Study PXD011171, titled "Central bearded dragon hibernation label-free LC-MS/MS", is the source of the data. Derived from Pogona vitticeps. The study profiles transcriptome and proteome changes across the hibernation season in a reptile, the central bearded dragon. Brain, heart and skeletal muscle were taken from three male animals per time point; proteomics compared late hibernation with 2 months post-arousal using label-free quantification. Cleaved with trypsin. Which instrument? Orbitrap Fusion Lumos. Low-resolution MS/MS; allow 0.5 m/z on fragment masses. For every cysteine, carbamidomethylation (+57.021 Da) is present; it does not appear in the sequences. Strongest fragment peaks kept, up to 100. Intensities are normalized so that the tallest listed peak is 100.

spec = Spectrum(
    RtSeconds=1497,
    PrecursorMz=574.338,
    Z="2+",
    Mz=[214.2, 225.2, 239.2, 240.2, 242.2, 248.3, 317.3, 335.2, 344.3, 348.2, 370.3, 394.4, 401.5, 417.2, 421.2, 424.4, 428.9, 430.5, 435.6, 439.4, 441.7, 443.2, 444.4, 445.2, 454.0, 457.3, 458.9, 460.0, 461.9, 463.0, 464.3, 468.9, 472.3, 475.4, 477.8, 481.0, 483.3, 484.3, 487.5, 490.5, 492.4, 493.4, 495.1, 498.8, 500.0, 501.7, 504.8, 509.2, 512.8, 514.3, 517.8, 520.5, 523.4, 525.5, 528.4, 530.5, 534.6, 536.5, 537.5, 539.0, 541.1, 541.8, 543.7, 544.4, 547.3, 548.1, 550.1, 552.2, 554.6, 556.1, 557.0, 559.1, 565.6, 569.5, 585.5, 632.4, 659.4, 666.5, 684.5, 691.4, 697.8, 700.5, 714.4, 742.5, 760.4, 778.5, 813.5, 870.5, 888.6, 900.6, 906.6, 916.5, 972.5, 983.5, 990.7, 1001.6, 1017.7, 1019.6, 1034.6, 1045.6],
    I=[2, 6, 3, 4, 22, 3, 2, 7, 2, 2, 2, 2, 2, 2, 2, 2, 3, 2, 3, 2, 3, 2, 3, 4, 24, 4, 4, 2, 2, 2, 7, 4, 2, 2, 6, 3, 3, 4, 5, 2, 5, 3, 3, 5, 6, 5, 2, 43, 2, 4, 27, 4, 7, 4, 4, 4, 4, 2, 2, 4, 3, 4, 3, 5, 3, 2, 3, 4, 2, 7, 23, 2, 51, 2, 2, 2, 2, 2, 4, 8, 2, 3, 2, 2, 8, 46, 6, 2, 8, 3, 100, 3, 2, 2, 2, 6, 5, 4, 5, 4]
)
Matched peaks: 248.3 (y2 +TK), 335.2 (y3 +S), 464.3 (y4 +E), 691.4 (y6 +KV), 778.5 (y7 +S), 906.6 (y8 +K), 454.0 (y8++), 1034.6 (y9 +Q), 517.8 (y9++), 242.2 (b2 +IQ), 370.3 (b3 +K), 457.3 (b4 +S), 585.5 (b5 +K), 684.5 (b6 +V), 813.5 (b7 +E), 900.6 (b8 +S), 1001.6 (b9 +T), 760.4 (y7-H2O), 888.6 (y8-H2O), 225.2 (b2-NH3), 214.2 (a2), 565.6 (precursor-H2O++)
Assignment: IQKSKVESTK - 0.99
Modifications: none; Chemical formula: C49H90N14O17; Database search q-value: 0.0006; From protein: Neurofilament medium polypeptide (NEFM, A0A6J0SBA8); Position in protein: 433-442; Organism: Pogona vitticeps